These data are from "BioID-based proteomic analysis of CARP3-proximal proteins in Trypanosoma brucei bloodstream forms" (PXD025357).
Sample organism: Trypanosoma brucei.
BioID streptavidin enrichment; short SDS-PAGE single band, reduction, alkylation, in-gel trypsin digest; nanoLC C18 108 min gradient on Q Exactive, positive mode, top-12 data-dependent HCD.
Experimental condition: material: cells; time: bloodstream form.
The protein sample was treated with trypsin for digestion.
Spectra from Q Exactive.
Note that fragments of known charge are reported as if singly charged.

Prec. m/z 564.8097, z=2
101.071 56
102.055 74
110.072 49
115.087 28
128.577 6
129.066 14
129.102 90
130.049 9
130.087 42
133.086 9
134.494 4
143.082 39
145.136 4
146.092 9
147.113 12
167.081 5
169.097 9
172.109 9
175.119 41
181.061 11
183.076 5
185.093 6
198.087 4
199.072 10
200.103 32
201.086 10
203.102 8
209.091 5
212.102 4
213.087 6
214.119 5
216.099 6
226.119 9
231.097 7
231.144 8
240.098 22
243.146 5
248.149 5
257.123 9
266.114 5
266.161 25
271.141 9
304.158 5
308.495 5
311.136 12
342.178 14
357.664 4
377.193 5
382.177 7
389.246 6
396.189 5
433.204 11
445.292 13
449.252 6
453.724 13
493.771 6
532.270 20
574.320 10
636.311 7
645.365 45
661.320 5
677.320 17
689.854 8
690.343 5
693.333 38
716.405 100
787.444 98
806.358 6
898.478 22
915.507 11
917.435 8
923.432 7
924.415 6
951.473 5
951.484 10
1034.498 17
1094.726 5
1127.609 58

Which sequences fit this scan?
1) AAAQAAAEAAKR: 99%

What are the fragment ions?
101.071 is immonium Q, 102.055 is immonium E, 115.087 is a2, 143.082 is b2, 175.119 is y1, 214.119 is b3, 271.141 is internal AAQ, 342.178 is b4, 396.189 is b5-NH3, 445.292 is y4, 449.252 is y9-H2O++, 493.771 is y10++, 574.320 is y5, 645.365 is y6, 716.405 is y7, 787.444 is y8, 898.478 is y9-NH3, 915.507 is y9

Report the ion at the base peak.
The signal at m/z 716.405 is annotated y7: the last 7 residues (AAEAAKR), charge 1+.

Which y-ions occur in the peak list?
y1, y4, y5, y6, y7, y8, y9 and y10.

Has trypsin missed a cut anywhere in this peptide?
1; cleavage was missed after K11.